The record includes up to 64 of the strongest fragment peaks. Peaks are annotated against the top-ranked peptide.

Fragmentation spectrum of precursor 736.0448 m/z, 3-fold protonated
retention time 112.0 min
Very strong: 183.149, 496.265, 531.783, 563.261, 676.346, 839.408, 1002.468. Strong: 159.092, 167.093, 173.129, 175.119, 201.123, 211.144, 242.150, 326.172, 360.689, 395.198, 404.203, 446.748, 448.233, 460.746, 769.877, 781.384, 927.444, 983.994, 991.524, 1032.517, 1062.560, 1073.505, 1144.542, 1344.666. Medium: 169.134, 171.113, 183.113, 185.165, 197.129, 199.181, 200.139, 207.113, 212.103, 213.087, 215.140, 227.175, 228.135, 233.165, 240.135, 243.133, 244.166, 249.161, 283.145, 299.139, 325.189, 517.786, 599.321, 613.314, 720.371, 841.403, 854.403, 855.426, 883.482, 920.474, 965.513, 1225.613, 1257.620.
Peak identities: {"y1 +R": 175.119, "y3 +C[Carbamidomethyl]I": 448.233, "y4 +D": 563.261, "y5 +I": 676.346, "y6 +Y": 839.408, "y7 +Y": 1002.468, "y8 +A": 1073.505, "y9 +A": 1144.542, "y10 +L": 1257.620, "y11 +S": 1344.666, "y12++ +H[Carbamidomethyl]": 769.877, "y15++ +DSI": 927.444, "y16++ +L": 983.994, "y17++ +P": 1032.517, "b3 +AAP": 240.135, "b10": 1062.560, "b10++": 531.783, "int. SI-CO": 173.129, "int. SI-H2O": 183.113, "int. PL-CO": 183.149, "int. SI": 201.123, "int. PL": 211.144, "int. PLD": 326.172, "int. PLDSIH[Carbamidomethyl]": 720.371}
Top candidate: AAPLDSIH[Carbamidomethyl]SLAAYYIDC[Carbamidomethyl]IR
Est. probability: 0.90
PTMs: carbamidomethylation on H8 and carbamidomethylation on C17 | Calculated monoisotopic mass: 2205.0888 Da | Precursor error: +10.7 ppm | Bonds covered: 14 of 18 | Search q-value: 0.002 | Protein: Fatty acid synthase (FASN, P49327) | Location: 2276-2294 | Organism: Homo sapiens | Measured neutral mass: 2205.113 Da | Stretches of unproven order: D5-I7, C17-I18

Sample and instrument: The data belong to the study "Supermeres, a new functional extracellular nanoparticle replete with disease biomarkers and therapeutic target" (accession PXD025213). Sample from Homo sapiens. The enzyme used for digestion was trypsin. Instrument and fragmentation method: Q Exactive Plus, HCD.